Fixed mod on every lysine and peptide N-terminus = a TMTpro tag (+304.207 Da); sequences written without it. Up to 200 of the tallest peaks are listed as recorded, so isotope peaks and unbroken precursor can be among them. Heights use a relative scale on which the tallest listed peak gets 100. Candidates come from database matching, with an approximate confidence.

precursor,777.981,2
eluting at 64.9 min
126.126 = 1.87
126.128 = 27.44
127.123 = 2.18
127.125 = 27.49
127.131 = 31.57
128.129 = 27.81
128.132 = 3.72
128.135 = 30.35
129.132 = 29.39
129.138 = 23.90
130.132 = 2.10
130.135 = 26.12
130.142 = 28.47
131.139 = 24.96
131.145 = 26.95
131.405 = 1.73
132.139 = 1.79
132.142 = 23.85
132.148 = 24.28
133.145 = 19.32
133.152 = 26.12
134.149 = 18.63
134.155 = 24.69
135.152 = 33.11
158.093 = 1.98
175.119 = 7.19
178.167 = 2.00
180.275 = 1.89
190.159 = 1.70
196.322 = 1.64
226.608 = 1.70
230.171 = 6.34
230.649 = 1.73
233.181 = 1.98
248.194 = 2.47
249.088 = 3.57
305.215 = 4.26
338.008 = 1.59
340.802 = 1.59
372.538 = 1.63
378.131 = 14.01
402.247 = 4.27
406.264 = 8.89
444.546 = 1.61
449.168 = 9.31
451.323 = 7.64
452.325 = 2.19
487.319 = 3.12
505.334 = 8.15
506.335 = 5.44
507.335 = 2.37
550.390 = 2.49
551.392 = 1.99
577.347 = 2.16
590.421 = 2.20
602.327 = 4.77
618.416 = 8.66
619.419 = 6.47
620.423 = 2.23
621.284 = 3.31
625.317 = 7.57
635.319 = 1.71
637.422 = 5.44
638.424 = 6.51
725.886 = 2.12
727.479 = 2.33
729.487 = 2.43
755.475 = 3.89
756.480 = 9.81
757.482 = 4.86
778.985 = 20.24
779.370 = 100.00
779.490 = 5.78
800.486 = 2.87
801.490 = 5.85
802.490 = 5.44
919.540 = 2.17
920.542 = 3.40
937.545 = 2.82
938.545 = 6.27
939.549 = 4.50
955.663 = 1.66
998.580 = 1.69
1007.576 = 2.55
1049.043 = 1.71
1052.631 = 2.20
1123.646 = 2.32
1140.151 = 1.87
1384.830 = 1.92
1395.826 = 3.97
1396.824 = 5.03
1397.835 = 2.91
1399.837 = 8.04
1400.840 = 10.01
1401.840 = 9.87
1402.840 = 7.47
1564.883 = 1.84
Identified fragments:
mz,ion
451.323,y1
550.390,y2
637.422,y3
800.486,y4
937.545,y5
406.264,b1
505.334,b2
618.416,b3
755.475,b4
919.540,y5-H2O
487.319,b2-H2O
590.421,a3
727.479,a4
305.215,cleaved tag
126.126,tag reporter
126.128,tag reporter
127.123,tag reporter
127.125,tag reporter
127.131,tag reporter
128.129,tag reporter
128.132,tag reporter
128.135,tag reporter
129.132,tag reporter
129.138,tag reporter
130.132,tag reporter
130.135,tag reporter
130.142,tag reporter
131.139,tag reporter
131.145,tag reporter
132.139,tag reporter
132.142,tag reporter
132.148,tag reporter
133.145,tag reporter
133.152,tag reporter
134.149,tag reporter
134.155,tag reporter
135.152,tag reporter
452.325,y1 13C
506.335,b2 13C
507.335,b2 13C2
619.419,b3 13C
620.423,b3 13C2
Interpretation: TVIHYSVK
Probability: 99%
PTMs: only the fixed ones | Explained intensity: 63% | Cleavages seen: 7 of 7 | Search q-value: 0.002 | Protein match: Cysteine sulfinic acid decarboxylase (Csad, Q9DBE0) | Order taken from the database: none

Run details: Origin (species): Mus musculus. Sample details: run type: fraction series; material: cerebellum; fraction: 20. Proteins were cut into peptides with trypsin. Fragmentation was carried out by HCD, with Orbitrap Exploris 480 as the instrument.